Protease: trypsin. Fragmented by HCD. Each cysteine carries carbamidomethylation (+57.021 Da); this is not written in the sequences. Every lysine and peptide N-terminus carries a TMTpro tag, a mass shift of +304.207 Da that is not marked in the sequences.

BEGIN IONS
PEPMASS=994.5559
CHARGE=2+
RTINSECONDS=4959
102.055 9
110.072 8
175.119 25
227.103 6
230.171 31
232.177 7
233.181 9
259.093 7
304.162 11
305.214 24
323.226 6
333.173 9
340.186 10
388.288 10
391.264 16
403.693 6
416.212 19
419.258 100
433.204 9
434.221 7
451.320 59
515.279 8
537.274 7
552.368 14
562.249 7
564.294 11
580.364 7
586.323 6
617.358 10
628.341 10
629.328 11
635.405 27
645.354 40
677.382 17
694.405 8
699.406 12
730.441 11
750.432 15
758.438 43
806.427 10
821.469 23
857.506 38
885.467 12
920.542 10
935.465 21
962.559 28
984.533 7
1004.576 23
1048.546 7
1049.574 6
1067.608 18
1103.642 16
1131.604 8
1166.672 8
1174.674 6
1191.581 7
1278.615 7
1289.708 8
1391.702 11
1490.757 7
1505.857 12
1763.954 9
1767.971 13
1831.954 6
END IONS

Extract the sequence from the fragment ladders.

In neutral form, the 2+ precursor at m/z 994.5559 has a mass of 1987.097 Da.

We read the y series from the C-terminus, starting from water plus a proton (19.018):
y1 451.320: +432.302 = K(+304.21)
y2 552.368: +101.048 = T
y3 699.406: +147.038 = M(+15.99)
y(n) 885.467: +186.061 = maybe W, or A + D, or E + G; order not shown
y(n) 984.533: +99.066 = V
y(n) 1131.604: +147.071 = F
The last y ion falls 856.50 short of MH+, which corresponds to an unassigned stretch

Starting from a proton (1.007), the b series reads from the N-terminus:
b1 419.258: +418.251 = N with the terminal +304.21
b3 645.354: +226.096 = maybe E + P; order not shown
b4 758.438: +113.084 = L/I
b5 857.506: +99.068 = V
b6 1004.576: +147.070 = F
b7 1103.642: +99.066 = V
b8 1174.674: +71.032 = A
b9 1289.708: +115.034 = D
End of the b ladder to MH+ - H2O: 680.39 = an unassigned stretch

These singly charged ions give only part of the sequence: N<226.096>LVFVADM[Oxidation]TK. I and L are not distinguished.

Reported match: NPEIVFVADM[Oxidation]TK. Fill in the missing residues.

Gap 226.096 -> PE (226.095)
The peptide's calculated mass is 1987.095 Da.

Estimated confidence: 0.99
Fragment ions: Imm-E (102.055); internal PE (227.103); cleaved tag (305.214); internal PEI (340.186); a1 (391.264); b1 (419.258); y1 (451.320); y2 (552.368); internal PEIVF (586.323); a3 (617.358); y3-CH4SO (635.405); b3 (645.354); y3 (699.406); a4 (730.441); y4-CH4SO (750.432); b4 (758.438); y5-CH4SO (821.469); b5 (857.506); y5 (885.467); y6-CH4SO (920.542); parent-CH4SO++ (962.559); y6 (984.533); b6 (1004.576); y7-CH4SO (1067.608); b7 (1103.642); y7 (1131.604); y8-CH4SO (1166.672); b8 (1174.674); b9 (1289.708); y11-CH4SO (1505.857)